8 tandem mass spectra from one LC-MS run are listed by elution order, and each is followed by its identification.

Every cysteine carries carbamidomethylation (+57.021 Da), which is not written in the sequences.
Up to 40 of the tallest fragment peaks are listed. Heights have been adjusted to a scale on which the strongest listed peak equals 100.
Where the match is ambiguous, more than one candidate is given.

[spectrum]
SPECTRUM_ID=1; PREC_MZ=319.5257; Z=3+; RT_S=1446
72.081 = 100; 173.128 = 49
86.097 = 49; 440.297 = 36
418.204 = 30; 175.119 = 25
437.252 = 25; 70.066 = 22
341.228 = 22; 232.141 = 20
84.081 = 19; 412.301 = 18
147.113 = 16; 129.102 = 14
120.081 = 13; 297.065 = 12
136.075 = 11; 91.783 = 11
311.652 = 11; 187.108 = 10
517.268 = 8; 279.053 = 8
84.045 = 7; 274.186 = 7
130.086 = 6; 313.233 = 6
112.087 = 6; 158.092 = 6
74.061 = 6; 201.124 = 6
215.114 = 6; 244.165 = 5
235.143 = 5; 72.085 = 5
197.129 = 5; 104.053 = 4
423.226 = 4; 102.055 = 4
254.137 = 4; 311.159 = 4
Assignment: RIAVVGEGR [99%]
Mods: none; Chemical formula: C40H73N15O12; Precursor mass error: -1.1 ppm
Fragment ions: 72.081 (immonium V) | 86.097 (immonium L/I) | 440.297 (b4) | 418.204 (y4) | 175.119 (y1) | 341.228 (b3) | 232.141 (y2) | 412.301 (a4) | 517.268 (y5) | 84.045 (immonium E-H2O) | 313.233 (a3) | 112.087 (immonium R-NH3) | 158.092 (y1-NH3) | 215.114 (y2-NH3) | 102.055 (immonium E)

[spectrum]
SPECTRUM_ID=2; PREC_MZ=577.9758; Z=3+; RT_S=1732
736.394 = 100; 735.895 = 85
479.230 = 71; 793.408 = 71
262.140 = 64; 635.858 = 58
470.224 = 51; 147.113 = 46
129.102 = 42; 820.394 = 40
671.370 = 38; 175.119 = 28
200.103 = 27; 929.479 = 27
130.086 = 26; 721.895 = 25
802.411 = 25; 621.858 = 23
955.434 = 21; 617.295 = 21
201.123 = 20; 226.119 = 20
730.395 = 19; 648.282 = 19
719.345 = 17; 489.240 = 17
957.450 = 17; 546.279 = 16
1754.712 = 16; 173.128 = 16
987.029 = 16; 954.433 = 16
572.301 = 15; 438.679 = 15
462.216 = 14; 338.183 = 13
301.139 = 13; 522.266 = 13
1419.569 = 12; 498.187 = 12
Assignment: GPARPRPAPAIGEAEDK [90%]
Mods: none; Chemical formula: C74H122N24O24; Precursor mass error: -0.5 ppm
Fragment ions: 736.394 (b15++ 13C) | 735.895 (b15++) | 793.408 (b16++) | 262.140 (y2) | 635.858 (b13++) | 147.113 (y1) | 129.102 (y1-H2O) | 671.370 (b14++) | 130.086 (y1-NH3) | 226.119 (b3) | 648.282 (y6) | 572.301 (prec-NH3+++) | 462.216 (y4)

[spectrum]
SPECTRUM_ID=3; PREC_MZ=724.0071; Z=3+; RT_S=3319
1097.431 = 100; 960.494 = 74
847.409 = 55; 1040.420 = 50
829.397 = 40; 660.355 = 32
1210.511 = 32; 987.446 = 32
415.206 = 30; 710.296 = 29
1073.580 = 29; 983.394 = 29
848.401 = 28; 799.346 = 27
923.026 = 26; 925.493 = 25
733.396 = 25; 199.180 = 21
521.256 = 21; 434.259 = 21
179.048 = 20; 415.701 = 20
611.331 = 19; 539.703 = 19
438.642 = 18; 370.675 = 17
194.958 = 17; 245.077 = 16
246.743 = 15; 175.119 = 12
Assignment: ATSRGCITIIGGGDTATCCAK [90%]
Mods: only the fixed ones; Chemical formula: C85H148N28O32S3; Precursor mass error: +0.8 ppm
Fragment ions: 1097.431 (y11) | 960.494 (b9) | 847.409 (b8) | 1040.420 (y10) | 829.397 (b8-H2O) | 1210.511 (y12) | 415.206 (b8-H2O++) | 710.296 (y6) | 1073.580 (b10) | 983.394 (y9) | 415.701 (b8-NH3++)

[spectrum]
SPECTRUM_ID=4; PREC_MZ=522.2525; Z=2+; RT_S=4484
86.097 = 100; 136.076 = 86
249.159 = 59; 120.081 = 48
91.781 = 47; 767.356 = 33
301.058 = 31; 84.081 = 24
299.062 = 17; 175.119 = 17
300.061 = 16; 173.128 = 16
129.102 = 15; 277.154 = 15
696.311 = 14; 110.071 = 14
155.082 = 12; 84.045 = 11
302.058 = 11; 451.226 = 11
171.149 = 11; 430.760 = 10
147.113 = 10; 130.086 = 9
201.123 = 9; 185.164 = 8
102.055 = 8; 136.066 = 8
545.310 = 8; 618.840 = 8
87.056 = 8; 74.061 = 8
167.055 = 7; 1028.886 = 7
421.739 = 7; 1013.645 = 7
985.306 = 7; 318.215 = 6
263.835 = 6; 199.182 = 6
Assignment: LYANMFER [95%]
Mods: none; Chemical formula: C47H70N12O13S; Precursor mass error: -0.1 ppm
Fragment ions: 86.097 (immonium L/I) | 136.076 (immonium Y) | 249.159 (a2) | 120.081 (immonium F) | 767.356 (y6) | 175.119 (y1) | 277.154 (b2) | 696.311 (y5) | 84.045 (immonium E-H2O) | 451.226 (y3) | 102.055 (immonium E) | 87.056 (immonium N)

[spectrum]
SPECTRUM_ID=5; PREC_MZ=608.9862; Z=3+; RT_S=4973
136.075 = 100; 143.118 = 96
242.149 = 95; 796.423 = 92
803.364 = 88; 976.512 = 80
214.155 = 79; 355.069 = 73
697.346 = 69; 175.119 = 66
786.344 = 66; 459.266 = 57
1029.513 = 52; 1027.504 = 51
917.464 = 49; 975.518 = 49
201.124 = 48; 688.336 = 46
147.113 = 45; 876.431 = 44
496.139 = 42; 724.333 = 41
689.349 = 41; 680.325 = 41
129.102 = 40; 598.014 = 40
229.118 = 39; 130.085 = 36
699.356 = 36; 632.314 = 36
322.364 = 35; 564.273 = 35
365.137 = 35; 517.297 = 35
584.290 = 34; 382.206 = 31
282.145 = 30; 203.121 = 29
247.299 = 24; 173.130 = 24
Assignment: DLKPENVLLDNDGNIR [90%]
Mods: none; Chemical formula: C77H129N23O28; Precursor mass error: -0.5 ppm
Fragment ions: 796.423 (b7) | 803.364 (y7) | 697.346 (b6) | 175.119 (y1) | 786.344 (y7-NH3) | 459.266 (y4) | 201.124 (a2) | 688.336 (y6) | 680.325 (b6-NH3) | 229.118 (b2)

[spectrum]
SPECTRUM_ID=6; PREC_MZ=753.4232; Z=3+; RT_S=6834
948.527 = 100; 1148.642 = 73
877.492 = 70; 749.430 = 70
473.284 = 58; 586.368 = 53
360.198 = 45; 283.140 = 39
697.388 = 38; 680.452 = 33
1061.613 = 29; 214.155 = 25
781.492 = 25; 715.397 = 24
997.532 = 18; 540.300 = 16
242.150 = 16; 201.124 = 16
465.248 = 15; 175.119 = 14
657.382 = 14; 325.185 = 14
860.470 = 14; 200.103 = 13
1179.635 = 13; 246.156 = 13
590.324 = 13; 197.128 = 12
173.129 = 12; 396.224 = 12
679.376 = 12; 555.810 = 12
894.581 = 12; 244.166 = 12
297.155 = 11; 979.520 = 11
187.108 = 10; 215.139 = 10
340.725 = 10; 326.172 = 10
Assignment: QITITGTPANISLAQYLINAR [99%]
Mods: none; Chemical formula: C100H168N28O31; Precursor mass error: +2.1 ppm
Fragment ions: 948.527 (y8) | 1148.642 (y10) | 877.492 (y7) | 749.430 (y6) | 473.284 (y4) | 586.368 (y5) | 360.198 (y3) | 283.140 (internal PAN) | 697.388 (b7-H2O) | 1061.613 (y9) | 214.155 (a2) | 715.397 (b7) | 997.532 (b10) | 540.300 (b5-NH3) | 242.150 (b2) | 201.124 (internal IS) | 175.119 (y1) | 325.185 (b3-H2O) | 860.470 (y7-NH3) | 200.103 (internal AQ) | 1179.635 (b12-H2O) | 246.156 (y2) | 197.128 (internal IT-H2O) | 173.129 (internal IS-CO) | 396.224 (internal PANI) | 979.520 (b10-H2O) | 215.139 (internal IT) | 326.172 (b3-NH3)

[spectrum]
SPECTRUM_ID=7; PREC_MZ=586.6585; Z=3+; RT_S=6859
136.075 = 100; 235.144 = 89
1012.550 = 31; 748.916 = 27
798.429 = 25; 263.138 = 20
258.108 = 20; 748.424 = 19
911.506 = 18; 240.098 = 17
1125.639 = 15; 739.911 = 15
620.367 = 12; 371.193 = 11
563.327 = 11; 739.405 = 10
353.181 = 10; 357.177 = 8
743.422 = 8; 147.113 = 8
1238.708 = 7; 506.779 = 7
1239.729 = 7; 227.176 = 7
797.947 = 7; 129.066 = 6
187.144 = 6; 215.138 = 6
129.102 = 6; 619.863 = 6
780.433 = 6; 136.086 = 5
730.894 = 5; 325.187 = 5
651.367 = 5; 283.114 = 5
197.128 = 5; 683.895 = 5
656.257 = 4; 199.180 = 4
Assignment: YVEQLLTLFNRFSK [99%]
Mods: none; Chemical formula: C83H128N20O22; Precursor mass error: +1.4 ppm
Fragment ions: 136.075 (immonium Y) | 235.144 (a2) | 1012.550 (y8) | 798.429 (y6) | 263.138 (b2) | 258.108 (internal EQ) | 748.424 (y12++) | 911.506 (y7) | 240.098 (internal EQ-H2O) | 1125.639 (y9) | 739.911 (y12-NH3++) | 371.193 (internal EQL) | 563.327 (y9++) | 739.405 (y12-H2O++) | 353.181 (internal EQL-H2O) | 357.177 (internal VEQ) | 147.113 (y1) | 1238.708 (y10) | 506.779 (y8++) | 227.176 (internal LL) | 797.947 (y13++) | 187.144 (internal LT-CO) | 215.138 (internal LT) | 129.102 (y1-H2O) | 619.863 (y10++) | 651.367 (y5) | 197.128 (internal LT-H2O) | 683.895 (y11++) | 199.180 (internal LL-CO)

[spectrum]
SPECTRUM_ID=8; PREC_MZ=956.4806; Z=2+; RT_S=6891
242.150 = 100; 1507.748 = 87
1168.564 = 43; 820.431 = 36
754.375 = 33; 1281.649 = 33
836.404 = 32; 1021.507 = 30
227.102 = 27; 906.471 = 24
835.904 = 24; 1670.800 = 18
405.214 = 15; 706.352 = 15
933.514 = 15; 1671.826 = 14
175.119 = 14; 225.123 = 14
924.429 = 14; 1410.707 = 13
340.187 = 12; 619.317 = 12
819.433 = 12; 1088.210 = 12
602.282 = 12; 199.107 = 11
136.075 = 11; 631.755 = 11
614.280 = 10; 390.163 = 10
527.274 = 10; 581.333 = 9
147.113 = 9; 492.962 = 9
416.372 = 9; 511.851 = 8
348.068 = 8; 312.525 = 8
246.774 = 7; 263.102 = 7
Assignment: LQYPELFDSLSMEALR [99%]
Mods: none; Chemical formula: C86H134N20O27S; Precursor mass error: +1.0 ppm
Fragment ions: 242.150 (b2) | 1507.748 (y13) | 1168.564 (y10) | 754.375 (y13++) | 1281.649 (y11) | 836.404 (y14++ 13C) | 1021.507 (y9) | 227.102 (internal PE) | 906.471 (y8) | 835.904 (y14++) | 1670.800 (y14) | 405.214 (b3) | 706.352 (y6) | 175.119 (y1) | 225.123 (b2-NH3) | 1410.707 (y12) | 340.187 (internal PEL) | 619.317 (y5) | 819.433 (y7) | 602.282 (internal PELFD) | 199.107 (internal PE-CO) | 136.075 (immonium Y) | 614.280 (b5-NH3) | 390.163 (internal YPE) | 263.102 (internal FD)

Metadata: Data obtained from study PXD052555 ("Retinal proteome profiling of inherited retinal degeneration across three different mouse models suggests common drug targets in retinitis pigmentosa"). The sample was sourced from Mus musculus. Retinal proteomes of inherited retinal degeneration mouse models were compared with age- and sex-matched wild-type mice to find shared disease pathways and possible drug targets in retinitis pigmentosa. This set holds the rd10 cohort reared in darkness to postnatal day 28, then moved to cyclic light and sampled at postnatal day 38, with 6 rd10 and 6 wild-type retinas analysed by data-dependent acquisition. For digestion, trypsin was used. Setup: Q Exactive, HCD.